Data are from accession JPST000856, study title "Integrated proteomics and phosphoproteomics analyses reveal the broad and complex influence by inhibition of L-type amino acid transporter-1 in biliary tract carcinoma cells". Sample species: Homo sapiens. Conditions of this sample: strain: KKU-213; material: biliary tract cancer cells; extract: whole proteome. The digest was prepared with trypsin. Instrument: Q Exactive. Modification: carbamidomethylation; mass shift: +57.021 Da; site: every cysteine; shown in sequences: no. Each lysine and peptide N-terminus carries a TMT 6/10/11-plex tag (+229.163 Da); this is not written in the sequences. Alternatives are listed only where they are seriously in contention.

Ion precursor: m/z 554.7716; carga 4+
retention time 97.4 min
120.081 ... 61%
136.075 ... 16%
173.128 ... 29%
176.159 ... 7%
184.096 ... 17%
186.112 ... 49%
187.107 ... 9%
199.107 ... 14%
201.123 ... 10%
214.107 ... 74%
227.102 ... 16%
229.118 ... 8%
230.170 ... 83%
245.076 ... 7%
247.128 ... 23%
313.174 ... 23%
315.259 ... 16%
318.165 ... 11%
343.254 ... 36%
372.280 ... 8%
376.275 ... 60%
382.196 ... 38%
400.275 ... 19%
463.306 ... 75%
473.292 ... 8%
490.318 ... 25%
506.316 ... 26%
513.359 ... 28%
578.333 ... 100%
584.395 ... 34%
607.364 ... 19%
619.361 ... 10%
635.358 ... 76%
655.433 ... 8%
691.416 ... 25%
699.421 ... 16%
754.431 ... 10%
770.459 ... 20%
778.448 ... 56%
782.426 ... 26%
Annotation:
120.081: imm F
136.075: imm Y
230.170: tag ion
315.259: a1
343.254: b1
376.275: y1
473.292: y2-NH3
490.318: y2
506.316: b2
607.364: a3
619.361: y3
635.358: b3
754.431: a4
782.426: b4
Shortlist:
#1 IYEFPETDDEEENK (0.99)
Modifications: only the fixed ones
Calculated monoisotopic mass: 2215.0574 Da
Precursor mass error: -0.1 ppm
Share of listed intensity explained: 39%
Bonds covered: 7 of 13
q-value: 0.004
From protein: Septin-7 (SEPTIN7, Q16181)
Protein's organism: Homo sapiens
Neutral mass: 2215.057 Da
Order not fixed by the main ion series: P5-E11